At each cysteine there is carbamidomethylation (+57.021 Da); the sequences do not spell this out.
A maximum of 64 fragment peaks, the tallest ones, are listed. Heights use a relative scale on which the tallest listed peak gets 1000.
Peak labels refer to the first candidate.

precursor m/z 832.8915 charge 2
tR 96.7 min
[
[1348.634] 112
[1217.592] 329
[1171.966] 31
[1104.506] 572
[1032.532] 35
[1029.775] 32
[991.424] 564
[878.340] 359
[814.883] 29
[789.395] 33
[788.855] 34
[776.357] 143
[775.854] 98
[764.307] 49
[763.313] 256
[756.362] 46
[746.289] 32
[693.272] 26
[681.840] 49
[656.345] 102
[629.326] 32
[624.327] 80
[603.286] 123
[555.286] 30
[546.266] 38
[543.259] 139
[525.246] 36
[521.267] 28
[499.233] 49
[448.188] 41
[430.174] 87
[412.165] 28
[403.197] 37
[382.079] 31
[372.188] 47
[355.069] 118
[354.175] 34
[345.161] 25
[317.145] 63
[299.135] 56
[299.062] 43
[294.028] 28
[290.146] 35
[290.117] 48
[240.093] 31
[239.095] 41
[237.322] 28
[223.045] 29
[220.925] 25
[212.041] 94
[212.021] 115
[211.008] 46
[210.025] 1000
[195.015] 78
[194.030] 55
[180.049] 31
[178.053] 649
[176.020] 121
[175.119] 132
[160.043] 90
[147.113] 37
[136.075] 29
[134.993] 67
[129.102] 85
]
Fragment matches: 175.119 = y1, 290.146 = y2, 546.266 = y4, 603.286 = y5, 763.313 = y6, 878.340 = y7, 991.424 = y8, 1104.506 = y9, 1217.592 = y10, 1348.634 = y11, 317.145 = b4, 448.188 = b5, 746.289 = y6-NH3, 299.135 = b4-H2O, 430.174 = b5-H2O, 543.259 = b6-H2O, 656.345 = b7-H2O, 290.117 = internal-GTM, 403.197 = internal-GTML
Shortlist: {"GTGTMLLLDCGQQDR": "99%"}
Elemental formula: C66H113N21O25S2
Calculated monoisotopic mass: 1663.7658 Da
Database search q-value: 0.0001
Order taken from the database: G1-T4

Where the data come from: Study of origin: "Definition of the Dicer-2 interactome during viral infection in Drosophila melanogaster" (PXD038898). Taxon: Drosophila melanogaster. The protein sample was treated with trypsin for digestion. Spectra from Q Exactive.